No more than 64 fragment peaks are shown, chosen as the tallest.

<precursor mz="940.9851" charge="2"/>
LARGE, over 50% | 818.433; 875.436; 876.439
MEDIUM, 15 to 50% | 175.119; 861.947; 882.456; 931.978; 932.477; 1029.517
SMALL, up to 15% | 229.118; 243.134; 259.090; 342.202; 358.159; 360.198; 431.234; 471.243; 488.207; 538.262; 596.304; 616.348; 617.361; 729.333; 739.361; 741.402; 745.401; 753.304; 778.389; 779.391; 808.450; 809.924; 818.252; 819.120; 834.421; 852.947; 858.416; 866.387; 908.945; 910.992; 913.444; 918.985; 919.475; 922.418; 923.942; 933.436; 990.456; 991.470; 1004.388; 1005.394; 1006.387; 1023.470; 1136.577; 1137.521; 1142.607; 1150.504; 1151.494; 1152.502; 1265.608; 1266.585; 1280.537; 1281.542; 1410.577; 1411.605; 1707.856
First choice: TGSPGPELLFHEGQQKR
Confidence: 0.99
Modifications: none
Chemical formula: C82H129N25O26
Calculated mass: 1879.9541 Da
Bonds covered: 9 of 16
Stretches of unproven order: T1-G2, P4-G5, P6-L8, G13-K16
Explained peaks:
* 175.119 = y1
* 243.134 = EL internal
* 616.348 = y5
* 739.361 = b8
* 741.402 = y12²⁺
* 745.401 = y6
* 809.924 = y14-NH3²⁺
* 818.433 = y14²⁺
* 834.421 = b9-H2O
* 852.947 = y15-H2O²⁺
* 861.947 = y15²⁺
* 882.456 = y7
* 931.978 = precursor-H2O²⁺
* 932.477 = precursor-NH3²⁺
* 1029.517 = y8
* 1136.577 = b11
* 1142.607 = y9
* 1265.608 = b12

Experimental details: The sample: run type: standard. Ions fragmented via HCD. The sample consists of synthetic peptides.